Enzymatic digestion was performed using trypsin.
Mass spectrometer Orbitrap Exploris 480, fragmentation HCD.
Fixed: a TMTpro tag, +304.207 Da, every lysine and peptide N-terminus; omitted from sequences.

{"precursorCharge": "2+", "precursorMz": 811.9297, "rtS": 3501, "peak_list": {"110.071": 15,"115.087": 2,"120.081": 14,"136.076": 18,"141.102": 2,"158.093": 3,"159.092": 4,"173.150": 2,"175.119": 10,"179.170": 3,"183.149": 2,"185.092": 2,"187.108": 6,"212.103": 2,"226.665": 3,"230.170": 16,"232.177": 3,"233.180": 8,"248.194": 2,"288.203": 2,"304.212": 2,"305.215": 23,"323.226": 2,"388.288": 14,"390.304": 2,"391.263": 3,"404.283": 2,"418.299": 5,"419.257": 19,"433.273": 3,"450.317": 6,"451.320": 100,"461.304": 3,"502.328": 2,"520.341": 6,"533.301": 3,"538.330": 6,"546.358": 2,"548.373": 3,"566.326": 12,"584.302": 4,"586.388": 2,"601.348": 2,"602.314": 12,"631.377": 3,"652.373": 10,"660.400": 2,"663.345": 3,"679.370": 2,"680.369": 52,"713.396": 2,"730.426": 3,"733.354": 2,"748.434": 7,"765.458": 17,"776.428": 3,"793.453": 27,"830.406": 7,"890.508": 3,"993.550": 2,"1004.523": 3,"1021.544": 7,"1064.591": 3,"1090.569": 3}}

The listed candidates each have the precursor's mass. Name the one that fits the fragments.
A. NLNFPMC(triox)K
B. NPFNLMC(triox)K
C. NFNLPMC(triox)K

Option C, NFNLPMC(triox)K.

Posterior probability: 90%
Assigned peaks: 451.320 is y1; 680.369 is b3; 793.453 is b4; 305.215 is cleaved tag; 419.257 is b1; 765.458 is a4; 120.081 is imm. F; 602.314 is y2; 566.326 is b2; 652.373 is a3; 830.406 is y4; 1021.544 is b6; 538.330 is a2; 584.302 is y2-H2O; 391.263 is a1; 1004.523 is b6-NH3; 776.428 is b4-NH3; 663.345 is b3-NH3; 890.508 is b5; 733.354 is y3; 993.550 is a6